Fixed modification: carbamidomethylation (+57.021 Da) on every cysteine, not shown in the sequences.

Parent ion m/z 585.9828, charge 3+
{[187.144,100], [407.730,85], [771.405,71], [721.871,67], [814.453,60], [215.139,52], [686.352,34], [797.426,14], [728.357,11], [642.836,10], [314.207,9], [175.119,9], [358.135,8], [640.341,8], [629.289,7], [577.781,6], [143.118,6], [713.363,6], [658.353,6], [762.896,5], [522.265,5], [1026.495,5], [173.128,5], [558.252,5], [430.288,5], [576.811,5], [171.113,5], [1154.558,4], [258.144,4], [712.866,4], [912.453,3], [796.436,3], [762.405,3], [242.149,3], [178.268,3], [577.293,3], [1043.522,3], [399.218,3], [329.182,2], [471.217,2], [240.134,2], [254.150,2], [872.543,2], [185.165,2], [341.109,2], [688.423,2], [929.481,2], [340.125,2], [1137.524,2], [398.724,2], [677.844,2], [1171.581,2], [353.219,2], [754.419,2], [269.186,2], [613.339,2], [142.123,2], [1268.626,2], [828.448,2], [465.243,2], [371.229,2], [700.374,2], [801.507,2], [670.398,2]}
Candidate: TLVASIQNDPSAEVRR
P(correct): 0.99
Modified residues: none
Calculated mass: 1754.9275 Da
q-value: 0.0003
Protein's organism: Saccharomyces cerevisiae
Precursor neutral mass: 1754.927 Da
Residues the ladder does not order: T1-L2, P10-E13, V14-R15
What each peak is: 143.118 [internal VA-CO], 171.113 [internal VA], 175.119 [y1], 187.144 [a2], 215.139 [b2], 240.134 [internal VAS-H2O], 242.149 [internal IQ], 258.144 [internal VAS], 314.207 [b3], 329.182 [internal SIQ], 358.135 [internal QND], 371.229 [internal LVAS], 398.724 [y7-H2O^2], 399.218 [y7-NH3^2], 407.730 [y7^2], 430.288 [y3], 465.243 [y8^2], 471.217 [internal IQND], 522.265 [y9^2], 577.293 [y10-H2O^2], 577.781 [y10-NH3^2], 613.339 [y5-NH3], 640.341 [internal PSAEVR], 642.836 [y11^2], 677.844 [y12-NH3^2], 686.352 [y12^2], 700.374 [y6-NH3], 712.866 [y13-H2O^2], 713.363 [y13-NH3^2], 721.871 [y13^2], 762.405 [y14-H2O^2], 762.896 [y14-NH3^2], 771.405 [y14^2], 796.436 [y7-H2O], 797.426 [y7-NH3], 814.453 [y7], 912.453 [y8-NH3], 929.481 [y8], 1026.495 [y9-NH3], 1043.522 [y9], 1154.558 [y10-NH3], 1171.581 [y10]

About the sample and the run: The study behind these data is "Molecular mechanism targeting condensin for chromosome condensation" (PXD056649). Material from Saccharomyces cerevisiae was analysed. Crosslinking mass spectrometry of recombinant budding yeast proteins to map how the shugoshin Sgo1 binds the condensin subunit Ycg1. Full-length Sgo1 with the condensin holo-complex, and an Sgo1 fragment (350-590) with a Ycg1-Brn1 subcomplex, were crosslinked with BS3 or EDC and the crosslinked bands were digested and analysed. Sample details: material: recombinant full-length Sgo1 with condensin holo-complex; treatment: BS3 crosslinking; extract: gel band, GluC then trypsin digest. The protease used was trypsin. Instrument = Orbitrap Fusion Lumos.